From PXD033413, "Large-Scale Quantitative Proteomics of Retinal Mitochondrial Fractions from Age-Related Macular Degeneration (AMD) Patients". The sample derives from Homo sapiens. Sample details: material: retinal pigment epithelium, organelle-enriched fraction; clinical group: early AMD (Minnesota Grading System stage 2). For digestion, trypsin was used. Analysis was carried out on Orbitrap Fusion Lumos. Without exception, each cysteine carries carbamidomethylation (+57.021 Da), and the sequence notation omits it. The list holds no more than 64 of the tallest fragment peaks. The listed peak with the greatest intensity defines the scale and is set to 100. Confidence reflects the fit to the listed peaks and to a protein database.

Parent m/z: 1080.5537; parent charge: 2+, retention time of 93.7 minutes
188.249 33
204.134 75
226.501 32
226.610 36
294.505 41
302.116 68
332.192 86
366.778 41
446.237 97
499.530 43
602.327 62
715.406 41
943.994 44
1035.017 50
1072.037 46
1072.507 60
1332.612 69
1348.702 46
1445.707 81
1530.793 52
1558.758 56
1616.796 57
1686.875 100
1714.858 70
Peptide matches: {"LCVGVRPGECFGLLGVNGAGK": "90%"}
Modifications: only the fixed ones | Theoretical neutral mass: 2159.0980 Da | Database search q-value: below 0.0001 | Taxon: Homo sapiens
Fragment ions:
204.134	y2
332.192	y4
446.237	y5
602.327	y7
715.406	y8
943.994	y19++
1072.037	prec-NH3++
1332.612	b12
1445.707	b13
1530.793	a14
1558.758	b14
1686.875	a16
1714.858	b16